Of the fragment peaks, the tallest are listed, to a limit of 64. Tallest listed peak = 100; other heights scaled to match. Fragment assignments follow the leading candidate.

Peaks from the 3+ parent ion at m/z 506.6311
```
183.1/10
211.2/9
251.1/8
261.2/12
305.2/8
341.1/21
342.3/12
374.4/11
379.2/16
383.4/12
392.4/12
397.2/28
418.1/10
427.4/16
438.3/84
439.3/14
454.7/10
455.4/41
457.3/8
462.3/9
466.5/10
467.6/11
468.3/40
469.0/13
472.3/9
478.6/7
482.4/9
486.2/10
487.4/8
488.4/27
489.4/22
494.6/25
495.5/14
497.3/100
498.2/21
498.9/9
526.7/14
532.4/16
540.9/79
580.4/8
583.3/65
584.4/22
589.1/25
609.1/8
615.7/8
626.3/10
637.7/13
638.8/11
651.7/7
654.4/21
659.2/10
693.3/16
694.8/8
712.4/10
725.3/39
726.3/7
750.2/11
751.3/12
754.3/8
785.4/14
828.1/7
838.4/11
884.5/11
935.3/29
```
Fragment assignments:
- 341.1: y3
- 438.3: y4
- 725.3: y7
- 838.4: y8
- 935.3: y9
- 468.3: y9 2+
- 455.4: b4
- 583.3: b5
- 397.2: b7 2+
- 540.9: b10 2+
- 589.1: y11 2+ or b11 2+
- 439.3: y4 isotope
- 584.4: b5 isotope
- 726.3: y7 isotope
Peptide: RANIKPISAEPPPK 0.99
Formula: C68H116N20O19
Precursor error: -0.7 ppm
Intensity explained: 43%
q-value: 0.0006
Measured neutral mass: 1516.871 Da
Order not shown by the fragments: R1-I4, S8-E10, P12-K14

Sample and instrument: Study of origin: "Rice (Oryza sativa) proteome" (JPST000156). This sample is of Oryza sativa origin. Experimental condition: material: undifferentiated cultured cells; extract: tryptic digest. Enzyme: trypsin. The peptides were measured on LTQ Orbitrap. Fragment m/z values are accurate only to about 0.5.